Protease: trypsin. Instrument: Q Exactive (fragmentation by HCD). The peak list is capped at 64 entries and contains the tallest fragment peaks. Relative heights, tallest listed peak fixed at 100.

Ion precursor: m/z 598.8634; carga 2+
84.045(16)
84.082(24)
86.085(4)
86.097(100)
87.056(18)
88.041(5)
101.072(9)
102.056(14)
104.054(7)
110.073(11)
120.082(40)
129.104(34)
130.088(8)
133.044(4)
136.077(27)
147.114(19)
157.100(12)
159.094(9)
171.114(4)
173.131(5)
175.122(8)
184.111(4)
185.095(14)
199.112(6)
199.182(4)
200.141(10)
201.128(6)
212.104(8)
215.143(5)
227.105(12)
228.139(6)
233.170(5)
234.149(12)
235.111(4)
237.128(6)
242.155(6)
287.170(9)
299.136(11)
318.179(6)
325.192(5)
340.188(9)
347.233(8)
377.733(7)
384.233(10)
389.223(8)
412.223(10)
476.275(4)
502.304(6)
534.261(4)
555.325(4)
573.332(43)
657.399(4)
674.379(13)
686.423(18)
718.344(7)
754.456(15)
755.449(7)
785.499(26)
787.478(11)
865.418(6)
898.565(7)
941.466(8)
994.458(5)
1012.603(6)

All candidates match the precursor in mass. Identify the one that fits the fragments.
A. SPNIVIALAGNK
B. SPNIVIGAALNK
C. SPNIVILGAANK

Best fit: A
b and y ions matched in the spectrum: 12 for A, 10 for B and 10 for C.

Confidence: 0.99
Annotated peaks:
- 86.097: Imm-L/I
- 573.332: y6
- 129.104: y1-H2O
- 785.499: y8
- 84.082: Imm-K-NH3
- 147.114: y1
- 686.423: y7
- 87.056: Imm-N
- 185.095: b2
- 157.100: a2
- 299.136: b3
- 412.223: b4
- 287.170: y6^2
- 130.088: y1-NH3
- 389.223: y4
- 898.565: y9
- 318.179: y3
- 502.304: y5
- 1012.603: y10